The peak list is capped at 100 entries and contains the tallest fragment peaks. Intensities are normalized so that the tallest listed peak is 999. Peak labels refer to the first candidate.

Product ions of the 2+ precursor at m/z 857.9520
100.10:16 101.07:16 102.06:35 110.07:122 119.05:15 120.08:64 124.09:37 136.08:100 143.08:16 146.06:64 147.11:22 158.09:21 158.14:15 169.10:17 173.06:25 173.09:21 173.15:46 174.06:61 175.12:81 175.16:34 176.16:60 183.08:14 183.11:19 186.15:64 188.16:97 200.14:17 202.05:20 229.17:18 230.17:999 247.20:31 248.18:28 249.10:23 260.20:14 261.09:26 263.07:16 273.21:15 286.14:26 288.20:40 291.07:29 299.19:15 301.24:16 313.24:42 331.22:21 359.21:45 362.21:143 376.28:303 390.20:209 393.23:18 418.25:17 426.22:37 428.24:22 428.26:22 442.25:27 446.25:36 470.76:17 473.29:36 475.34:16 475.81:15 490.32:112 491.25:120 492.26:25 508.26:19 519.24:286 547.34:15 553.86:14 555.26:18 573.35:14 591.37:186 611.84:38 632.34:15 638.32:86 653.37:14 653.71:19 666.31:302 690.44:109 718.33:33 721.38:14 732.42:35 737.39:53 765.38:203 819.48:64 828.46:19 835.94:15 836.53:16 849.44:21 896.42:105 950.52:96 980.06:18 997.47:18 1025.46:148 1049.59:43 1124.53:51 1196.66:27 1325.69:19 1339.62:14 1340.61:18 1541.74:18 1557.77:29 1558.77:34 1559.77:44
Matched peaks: y1+ = 376.28 | y2+ = 490.32 | y3+ = 591.37 | y4+ = 690.44 | y5+ = 819.48 | y6+ = 950.52 | y7+ = 1049.59 | y8+ = 1196.66 | y9+ = 1325.69 | b1+ = 390.20 | b2+ = 519.24 | b3+ = 666.31 | b4+ = 765.38 | b5+ = 896.42 | b6+ = 1025.46 | b7+ = 1124.53 | b9+ = 1339.62 | y2-NH3+ = 473.29 | y3-H2O+ = 573.35 | a1+ = 362.21 | a2+ = 491.25 | a3+ = 638.32 | a4+ = 737.39 | a6+ = 997.47 | precursor-NH3++ = 849.44 | internal ME = 261.09 | immonium E = 102.06 | immonium F = 120.08 | tag ion = 230.17
Leading candidate: [+229.1629]-C[+57.0215]EFVMEVTNK[+229.1629]
Estimated confidence: high
Other candidates: none found
Mods: a TMT 6/10/11-plex tag on the N-terminus, carbamidomethylation on C1 and a TMT 6/10/11-plex tag on K10; Chemical formula: C69[13C]8H125N15[15N]2O22S2; Calculated monoisotopic mass: 1713.8836 Da; Mass error: +3.4 ppm; Explained intensity: 65%; Backbone bonds with an ion: 9 of 9; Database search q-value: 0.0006; From protein: UTP--glucose-1-phosphate uridylyltransferase (Ugp2, Q91ZJ5); Position in protein: 276-285; Taxon: Mus musculus; Neutral mass: 1713.889 Da; Stretches of unproven order: none

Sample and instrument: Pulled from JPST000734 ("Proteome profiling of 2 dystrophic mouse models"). Source species: Mus musculus. Protease used: trypsin. Spectra were acquired by HCD fragmentation; the instrument was Q Exactive.